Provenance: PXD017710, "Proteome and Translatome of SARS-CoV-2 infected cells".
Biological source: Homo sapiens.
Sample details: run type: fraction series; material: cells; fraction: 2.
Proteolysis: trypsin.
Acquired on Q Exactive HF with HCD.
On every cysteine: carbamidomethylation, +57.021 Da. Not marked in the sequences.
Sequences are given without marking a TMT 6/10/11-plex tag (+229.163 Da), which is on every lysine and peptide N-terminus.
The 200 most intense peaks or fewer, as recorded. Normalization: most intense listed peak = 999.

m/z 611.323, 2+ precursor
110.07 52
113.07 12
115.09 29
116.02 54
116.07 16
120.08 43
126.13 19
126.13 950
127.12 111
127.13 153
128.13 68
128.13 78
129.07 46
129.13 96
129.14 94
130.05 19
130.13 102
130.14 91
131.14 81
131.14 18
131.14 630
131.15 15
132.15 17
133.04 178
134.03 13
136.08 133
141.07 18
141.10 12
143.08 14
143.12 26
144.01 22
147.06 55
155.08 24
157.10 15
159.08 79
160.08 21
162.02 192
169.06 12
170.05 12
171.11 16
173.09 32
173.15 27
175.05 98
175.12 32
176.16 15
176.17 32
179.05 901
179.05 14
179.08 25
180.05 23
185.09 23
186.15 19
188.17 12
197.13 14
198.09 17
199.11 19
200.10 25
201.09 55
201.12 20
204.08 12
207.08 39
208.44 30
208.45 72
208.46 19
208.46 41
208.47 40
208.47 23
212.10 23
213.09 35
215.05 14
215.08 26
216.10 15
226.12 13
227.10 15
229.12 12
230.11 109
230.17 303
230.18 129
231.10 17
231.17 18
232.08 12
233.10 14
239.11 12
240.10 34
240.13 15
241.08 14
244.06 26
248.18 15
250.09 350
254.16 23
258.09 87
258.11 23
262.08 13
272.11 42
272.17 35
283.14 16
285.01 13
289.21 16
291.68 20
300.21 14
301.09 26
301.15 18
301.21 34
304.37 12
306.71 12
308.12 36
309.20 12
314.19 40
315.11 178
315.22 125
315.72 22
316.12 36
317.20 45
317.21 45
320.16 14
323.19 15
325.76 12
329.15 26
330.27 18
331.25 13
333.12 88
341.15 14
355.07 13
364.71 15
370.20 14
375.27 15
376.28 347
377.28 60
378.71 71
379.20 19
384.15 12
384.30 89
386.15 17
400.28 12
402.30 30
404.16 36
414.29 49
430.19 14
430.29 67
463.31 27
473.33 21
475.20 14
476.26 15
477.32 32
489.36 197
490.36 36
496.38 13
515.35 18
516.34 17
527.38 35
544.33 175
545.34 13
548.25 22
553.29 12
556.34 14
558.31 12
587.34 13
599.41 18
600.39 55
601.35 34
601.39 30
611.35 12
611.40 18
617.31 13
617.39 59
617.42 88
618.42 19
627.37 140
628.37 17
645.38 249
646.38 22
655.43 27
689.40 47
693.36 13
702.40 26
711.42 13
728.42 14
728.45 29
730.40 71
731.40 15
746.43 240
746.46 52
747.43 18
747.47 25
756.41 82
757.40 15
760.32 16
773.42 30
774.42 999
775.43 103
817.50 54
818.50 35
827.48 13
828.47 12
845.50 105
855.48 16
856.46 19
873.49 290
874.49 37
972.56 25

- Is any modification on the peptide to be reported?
  No, nothing to report.

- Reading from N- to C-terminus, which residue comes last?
  Cysteine, symbol C.

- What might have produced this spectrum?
  SINTEVVAC, probability 99%

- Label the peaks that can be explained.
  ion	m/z
y1	179.05
y2	250.09
b1	317.20
b2	430.29
b3	544.33
b4	645.38
b5	774.42
b6	873.49
b7	972.56
y2-H2O	232.08
b4-H2O	627.37
b5-H2O	756.41
b5-NH3	757.40
b6-H2O	855.48
b6-NH3	856.46
a1	289.21
a2	402.30
a3	516.34
a4	617.39
a5	746.43
a6	845.50
internal VA-CO	143.12
internal VA	171.11
internal NT-H2O	198.09
internal EV-CO	201.12
internal TE-H2O	213.09
internal NT	216.10
internal EV	229.12
internal TE	231.10
imm(C(cam))	133.04
whole tag	230.17
tag reporter	126.13
tag reporter	126.13
tag reporter	127.12
tag reporter	127.13
tag reporter	128.13
tag reporter	128.13
tag reporter	129.13
tag reporter	129.14
tag reporter	130.13
tag reporter	130.14
tag reporter	131.14
tag reporter	131.14
tag reporter	131.14
tag reporter	131.15
tag reporter 13C	132.15
y1 13C	180.05
whole tag 13C	231.17
b3 13C	545.34
b4-H2O 13C	628.37
b4 13C	646.38
a5 13C	747.43
b5 13C	775.43
b6 13C	874.49

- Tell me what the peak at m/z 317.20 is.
  m/z 317.20 is assigned as b1, that is, the first residue (S), charge 1+.

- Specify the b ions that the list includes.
  b1, b2, b3, b4, b5, b6 and b7.